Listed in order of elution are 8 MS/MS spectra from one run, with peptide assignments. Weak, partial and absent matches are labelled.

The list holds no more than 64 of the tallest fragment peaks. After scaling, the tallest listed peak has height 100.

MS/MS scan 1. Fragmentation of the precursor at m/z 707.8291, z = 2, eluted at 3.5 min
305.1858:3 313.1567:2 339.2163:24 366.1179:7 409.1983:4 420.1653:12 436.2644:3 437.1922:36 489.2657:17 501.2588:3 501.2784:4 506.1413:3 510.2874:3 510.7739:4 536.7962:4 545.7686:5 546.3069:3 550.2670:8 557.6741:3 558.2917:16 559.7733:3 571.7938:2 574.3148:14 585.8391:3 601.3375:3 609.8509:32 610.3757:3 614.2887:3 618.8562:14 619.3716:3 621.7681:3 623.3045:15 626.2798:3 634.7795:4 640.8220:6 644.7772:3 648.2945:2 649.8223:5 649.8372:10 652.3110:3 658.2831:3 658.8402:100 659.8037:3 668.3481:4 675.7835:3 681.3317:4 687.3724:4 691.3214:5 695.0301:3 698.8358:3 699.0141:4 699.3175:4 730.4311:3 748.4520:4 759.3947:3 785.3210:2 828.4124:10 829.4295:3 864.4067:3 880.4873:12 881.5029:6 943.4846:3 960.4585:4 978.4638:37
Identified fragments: -
Rank 1: no confident match

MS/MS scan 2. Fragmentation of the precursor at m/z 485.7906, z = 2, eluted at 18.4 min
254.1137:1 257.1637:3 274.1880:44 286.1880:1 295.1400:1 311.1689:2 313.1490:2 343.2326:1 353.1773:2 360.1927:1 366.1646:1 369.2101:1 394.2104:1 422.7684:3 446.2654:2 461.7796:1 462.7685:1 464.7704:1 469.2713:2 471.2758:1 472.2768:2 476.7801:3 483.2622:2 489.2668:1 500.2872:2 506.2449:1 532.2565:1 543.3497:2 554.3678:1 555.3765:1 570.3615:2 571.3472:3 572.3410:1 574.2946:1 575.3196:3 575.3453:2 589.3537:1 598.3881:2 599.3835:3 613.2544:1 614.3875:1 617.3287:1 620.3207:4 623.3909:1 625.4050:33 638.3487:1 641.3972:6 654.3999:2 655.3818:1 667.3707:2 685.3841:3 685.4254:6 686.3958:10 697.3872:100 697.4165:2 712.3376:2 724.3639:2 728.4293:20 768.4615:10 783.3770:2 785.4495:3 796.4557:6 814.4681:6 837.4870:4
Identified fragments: -
Rank 1: none found

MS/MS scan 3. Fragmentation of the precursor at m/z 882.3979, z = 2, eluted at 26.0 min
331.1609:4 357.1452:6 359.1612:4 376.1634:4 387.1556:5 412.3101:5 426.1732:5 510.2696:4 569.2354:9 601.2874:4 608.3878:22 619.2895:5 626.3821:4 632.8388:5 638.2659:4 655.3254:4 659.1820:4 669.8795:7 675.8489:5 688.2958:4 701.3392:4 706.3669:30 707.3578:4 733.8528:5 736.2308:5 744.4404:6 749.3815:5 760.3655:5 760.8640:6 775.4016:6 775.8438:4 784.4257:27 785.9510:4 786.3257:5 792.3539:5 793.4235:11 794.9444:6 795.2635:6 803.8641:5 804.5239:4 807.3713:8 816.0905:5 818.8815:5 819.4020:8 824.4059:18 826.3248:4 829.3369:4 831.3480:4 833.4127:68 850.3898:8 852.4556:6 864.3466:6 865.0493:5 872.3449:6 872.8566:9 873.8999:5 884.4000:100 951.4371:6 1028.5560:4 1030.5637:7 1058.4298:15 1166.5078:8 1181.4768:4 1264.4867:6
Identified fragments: -
Rank 1: no peptide assigned

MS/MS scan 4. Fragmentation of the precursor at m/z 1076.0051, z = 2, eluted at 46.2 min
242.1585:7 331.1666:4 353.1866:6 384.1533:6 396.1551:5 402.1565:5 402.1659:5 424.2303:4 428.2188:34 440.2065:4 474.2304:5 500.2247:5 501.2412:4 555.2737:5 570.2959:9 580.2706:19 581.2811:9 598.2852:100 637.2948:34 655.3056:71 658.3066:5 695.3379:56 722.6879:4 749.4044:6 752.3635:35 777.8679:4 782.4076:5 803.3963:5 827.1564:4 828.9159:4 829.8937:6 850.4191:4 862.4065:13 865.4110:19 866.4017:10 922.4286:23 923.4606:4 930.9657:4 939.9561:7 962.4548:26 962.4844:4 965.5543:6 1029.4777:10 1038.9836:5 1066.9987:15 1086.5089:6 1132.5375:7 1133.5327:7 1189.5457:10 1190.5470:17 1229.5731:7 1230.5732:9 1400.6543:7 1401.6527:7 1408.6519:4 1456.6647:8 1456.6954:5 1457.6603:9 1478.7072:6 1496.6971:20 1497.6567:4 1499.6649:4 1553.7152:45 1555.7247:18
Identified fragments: -
Rank 1: no confident match

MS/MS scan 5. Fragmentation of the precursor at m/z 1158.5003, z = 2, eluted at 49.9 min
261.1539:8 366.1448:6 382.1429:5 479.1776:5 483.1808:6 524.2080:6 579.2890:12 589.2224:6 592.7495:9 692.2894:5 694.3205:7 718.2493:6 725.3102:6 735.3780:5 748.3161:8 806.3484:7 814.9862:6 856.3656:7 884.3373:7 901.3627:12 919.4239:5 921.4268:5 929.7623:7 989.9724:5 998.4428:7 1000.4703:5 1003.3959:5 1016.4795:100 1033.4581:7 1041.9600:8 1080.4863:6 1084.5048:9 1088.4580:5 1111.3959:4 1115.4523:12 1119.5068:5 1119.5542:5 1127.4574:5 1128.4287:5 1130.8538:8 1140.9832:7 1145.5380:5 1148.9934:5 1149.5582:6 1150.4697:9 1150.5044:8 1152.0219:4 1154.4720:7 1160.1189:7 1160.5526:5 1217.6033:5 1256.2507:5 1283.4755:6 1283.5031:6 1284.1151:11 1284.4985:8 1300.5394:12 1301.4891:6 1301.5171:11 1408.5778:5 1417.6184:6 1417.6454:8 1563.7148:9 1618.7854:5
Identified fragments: -
Rank 1: no reliable match

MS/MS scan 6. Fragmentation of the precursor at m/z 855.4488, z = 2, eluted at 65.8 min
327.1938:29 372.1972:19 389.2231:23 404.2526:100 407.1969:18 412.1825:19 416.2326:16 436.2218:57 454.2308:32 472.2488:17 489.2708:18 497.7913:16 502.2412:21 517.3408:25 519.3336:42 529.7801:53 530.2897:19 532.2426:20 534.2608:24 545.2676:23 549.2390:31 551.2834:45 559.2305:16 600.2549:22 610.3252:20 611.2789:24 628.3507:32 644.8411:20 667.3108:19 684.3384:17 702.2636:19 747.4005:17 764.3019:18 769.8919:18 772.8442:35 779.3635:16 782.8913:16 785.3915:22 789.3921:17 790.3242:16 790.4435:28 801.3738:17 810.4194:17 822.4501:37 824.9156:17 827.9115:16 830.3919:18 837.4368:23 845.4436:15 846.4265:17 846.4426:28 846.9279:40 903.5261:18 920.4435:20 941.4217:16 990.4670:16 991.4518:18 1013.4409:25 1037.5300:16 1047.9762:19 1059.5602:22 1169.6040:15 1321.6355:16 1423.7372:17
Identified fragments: -
Rank 1: unidentified

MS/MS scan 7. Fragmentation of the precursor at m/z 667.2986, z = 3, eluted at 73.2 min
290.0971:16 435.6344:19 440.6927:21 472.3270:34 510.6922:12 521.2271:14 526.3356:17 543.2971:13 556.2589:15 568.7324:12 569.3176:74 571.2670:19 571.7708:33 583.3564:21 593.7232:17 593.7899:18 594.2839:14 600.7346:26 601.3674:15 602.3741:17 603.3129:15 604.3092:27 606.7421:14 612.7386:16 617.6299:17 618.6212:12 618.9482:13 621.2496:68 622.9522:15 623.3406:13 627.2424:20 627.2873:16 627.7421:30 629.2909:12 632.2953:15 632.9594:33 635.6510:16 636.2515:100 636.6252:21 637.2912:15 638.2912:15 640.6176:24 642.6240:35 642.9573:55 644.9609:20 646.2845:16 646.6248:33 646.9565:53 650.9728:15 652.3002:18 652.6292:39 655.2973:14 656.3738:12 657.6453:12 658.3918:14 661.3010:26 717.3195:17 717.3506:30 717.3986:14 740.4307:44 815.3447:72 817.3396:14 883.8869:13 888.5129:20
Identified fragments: -
Rank 1: unknown

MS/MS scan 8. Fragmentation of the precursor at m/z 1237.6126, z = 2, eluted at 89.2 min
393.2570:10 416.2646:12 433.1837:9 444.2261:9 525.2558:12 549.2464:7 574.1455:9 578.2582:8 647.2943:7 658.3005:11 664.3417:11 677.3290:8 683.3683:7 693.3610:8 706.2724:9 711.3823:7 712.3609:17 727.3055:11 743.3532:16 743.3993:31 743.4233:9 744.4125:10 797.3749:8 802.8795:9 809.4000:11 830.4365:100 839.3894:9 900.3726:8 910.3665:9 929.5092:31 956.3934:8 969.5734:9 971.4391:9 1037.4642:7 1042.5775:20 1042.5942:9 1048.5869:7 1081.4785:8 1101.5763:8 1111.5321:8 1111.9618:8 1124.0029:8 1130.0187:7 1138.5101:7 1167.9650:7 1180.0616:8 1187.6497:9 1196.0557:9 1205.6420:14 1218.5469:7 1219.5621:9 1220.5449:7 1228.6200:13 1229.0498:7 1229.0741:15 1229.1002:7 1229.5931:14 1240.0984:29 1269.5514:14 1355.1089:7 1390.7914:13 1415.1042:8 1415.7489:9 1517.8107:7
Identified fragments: -
Rank 1: no confident match

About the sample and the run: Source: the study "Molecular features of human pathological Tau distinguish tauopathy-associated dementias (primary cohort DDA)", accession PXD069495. organism=Homo sapiens. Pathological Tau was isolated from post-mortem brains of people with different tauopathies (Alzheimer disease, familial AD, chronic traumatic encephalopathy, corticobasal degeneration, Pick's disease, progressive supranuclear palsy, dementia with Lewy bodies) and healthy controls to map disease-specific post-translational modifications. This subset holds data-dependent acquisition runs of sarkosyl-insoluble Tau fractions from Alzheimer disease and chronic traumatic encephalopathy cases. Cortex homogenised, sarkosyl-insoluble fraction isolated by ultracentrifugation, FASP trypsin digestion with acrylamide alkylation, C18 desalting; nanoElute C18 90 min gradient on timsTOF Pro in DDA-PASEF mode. The sample: material: cerebral cortex; clinical group: Alzheimer disease; extract: sarkosyl-insoluble fraction. Enzyme used for proteolysis: trypsin. Instrument of acquisition: timsTOF Pro.